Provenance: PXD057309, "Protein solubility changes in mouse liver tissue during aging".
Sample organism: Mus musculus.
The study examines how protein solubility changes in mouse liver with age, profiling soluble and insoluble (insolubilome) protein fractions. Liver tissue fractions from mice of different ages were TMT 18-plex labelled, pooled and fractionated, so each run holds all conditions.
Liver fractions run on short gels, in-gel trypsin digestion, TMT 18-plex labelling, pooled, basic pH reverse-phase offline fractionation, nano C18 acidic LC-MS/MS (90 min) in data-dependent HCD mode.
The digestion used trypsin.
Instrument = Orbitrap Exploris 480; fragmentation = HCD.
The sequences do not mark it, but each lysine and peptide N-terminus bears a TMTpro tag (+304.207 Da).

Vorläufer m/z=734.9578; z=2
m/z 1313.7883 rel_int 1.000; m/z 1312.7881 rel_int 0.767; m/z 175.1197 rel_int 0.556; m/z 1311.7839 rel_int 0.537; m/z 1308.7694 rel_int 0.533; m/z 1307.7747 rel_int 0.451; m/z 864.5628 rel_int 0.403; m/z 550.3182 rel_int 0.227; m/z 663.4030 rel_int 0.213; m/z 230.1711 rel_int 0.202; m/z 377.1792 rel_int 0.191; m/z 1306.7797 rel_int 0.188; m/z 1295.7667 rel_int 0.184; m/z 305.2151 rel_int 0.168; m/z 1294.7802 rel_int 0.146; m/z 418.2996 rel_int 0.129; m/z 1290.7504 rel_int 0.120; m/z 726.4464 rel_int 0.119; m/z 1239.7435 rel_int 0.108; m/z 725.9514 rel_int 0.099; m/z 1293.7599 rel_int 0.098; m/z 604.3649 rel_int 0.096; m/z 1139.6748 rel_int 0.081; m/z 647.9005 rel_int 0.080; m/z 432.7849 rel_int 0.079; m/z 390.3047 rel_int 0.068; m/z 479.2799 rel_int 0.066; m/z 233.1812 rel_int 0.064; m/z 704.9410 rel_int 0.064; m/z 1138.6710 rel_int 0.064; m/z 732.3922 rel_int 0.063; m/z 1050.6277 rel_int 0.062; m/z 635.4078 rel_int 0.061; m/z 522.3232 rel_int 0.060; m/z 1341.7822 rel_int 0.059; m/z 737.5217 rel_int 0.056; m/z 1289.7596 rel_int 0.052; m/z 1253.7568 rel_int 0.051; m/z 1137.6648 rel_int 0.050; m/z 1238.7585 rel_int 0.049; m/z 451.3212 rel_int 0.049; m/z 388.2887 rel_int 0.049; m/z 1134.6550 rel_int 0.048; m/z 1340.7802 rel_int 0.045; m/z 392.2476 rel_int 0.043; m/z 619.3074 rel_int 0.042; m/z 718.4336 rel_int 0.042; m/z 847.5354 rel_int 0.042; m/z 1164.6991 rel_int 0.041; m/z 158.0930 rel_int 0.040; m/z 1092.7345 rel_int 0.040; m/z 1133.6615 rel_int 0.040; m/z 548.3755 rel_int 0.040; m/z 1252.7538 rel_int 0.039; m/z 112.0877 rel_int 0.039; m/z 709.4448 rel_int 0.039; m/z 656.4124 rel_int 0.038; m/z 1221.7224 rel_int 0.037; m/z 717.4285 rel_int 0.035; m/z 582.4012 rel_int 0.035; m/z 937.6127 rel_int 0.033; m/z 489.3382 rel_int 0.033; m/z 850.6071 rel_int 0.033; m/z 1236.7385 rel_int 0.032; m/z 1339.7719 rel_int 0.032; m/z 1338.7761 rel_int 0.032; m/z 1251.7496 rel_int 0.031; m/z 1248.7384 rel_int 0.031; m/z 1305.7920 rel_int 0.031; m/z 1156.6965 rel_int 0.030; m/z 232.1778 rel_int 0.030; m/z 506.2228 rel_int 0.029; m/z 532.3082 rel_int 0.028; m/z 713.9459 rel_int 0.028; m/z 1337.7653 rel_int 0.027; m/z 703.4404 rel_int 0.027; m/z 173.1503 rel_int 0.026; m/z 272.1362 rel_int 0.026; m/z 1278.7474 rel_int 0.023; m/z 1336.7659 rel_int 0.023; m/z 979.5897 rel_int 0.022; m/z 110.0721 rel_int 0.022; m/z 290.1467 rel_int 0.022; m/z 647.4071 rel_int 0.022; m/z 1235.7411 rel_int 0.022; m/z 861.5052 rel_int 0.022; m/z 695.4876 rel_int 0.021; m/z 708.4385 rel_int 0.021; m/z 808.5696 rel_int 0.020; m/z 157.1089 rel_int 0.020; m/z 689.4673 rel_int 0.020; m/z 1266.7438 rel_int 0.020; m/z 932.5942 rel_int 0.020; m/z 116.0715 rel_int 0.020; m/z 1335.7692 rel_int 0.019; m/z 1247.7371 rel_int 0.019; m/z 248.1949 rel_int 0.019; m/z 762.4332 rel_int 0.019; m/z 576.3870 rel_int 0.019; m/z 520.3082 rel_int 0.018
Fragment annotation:
  112.0877 immonium R-NH3
  157.1089 y1-H2O
  158.0930 y1-NH3
  175.1197 y1
  272.1362 y2-H2O
  290.1467 y2
  305.2151 tag ion
  377.1792 y3
  506.2228 y4
  619.3074 y5
  647.9005 b6++
  725.9514 p-H2O++
  726.4464 p-NH3++
  732.3922 y6
  737.5217 b1
  850.6071 b2
  1092.7345 b4
Peptide candidates: {"KILESDR": "99%"}
Precursor mass error: +7.1 ppm
Bonds covered: 6 of 6
Protein match: Carbamoyl-phosphate synthase [ammonia], mitochondrial (Cps1, Q8C196)
Location: 280-286